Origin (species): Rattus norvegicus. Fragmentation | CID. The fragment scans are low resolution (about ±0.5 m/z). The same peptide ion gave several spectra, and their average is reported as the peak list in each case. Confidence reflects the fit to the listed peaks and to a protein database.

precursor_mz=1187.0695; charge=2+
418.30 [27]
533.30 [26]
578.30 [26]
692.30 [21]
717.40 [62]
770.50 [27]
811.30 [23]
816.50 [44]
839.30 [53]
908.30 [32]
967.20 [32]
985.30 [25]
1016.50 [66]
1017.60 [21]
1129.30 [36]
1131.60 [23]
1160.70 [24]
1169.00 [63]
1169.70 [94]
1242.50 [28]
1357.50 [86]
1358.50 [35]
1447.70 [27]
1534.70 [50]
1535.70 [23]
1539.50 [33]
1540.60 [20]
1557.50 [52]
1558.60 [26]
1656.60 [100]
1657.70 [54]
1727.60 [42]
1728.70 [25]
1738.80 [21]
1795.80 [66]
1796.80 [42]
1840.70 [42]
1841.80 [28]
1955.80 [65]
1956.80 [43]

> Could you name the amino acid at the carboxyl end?
Lysine (K).

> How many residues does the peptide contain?
Length: 23 residues.

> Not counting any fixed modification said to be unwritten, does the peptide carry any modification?
Yes, the peptide bears cyclisation to pyroglutamate on Q1.

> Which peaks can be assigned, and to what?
[(418.30, "y(4)"), (533.30, "y(5)"), (717.40, "y(7)"), (816.50, "y(8)"), (1016.50, "y(10)"), (1447.70, "y(14)"), (1534.70, "y(15)"), (1738.80, "y(17)"), (1795.80, "y(18)"), (967.20, "y(19)^2"), (578.30, "b(5)"), (692.30, "b(7)"), (839.30, "b(8)"), (1242.50, "b(12)"), (1357.50, "b(13)"), (1557.50, "b(15)"), (1656.60, "b(16)"), (1727.60, "b(17)"), (1840.70, "b(18)"), (1955.80, "b(19)"), (908.30, "b(9)-18"), (1539.50, "b(15)-18"), (811.30, "a(8)"), (985.30, "a(10)"), (1131.60, "y(11) or y(22)^2"), (1017.60, "y(10) isotope"), (1358.50, "b(13) isotope"), (1535.70, "y(15) isotope"), (1558.60, "b(15) isotope"), (1657.70, "b(16) isotope"), (1728.70, "b(17) isotope"), (1796.80, "y(18) isotope"), (1841.80, "b(18) isotope"), (1956.80, "b(19) isotope")]

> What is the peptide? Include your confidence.
Q(-17.03)QNSHGGFSSTQDTVVALDALSK
Reliability: 99%

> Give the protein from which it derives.
Murinoglobulin-1 (Mug1, Q03626), residues 1254 to 1276; the same sequence is also encoded elsewhere (other genes: 1).

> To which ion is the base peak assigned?
mz=1656.60; ion=b(16); description=the first 16 residues (QQNSHGGFSSTQDTVV), charge 1+

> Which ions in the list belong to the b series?
b5, b7, b8, b12, b13, b15, b16, b17, b18 and b19.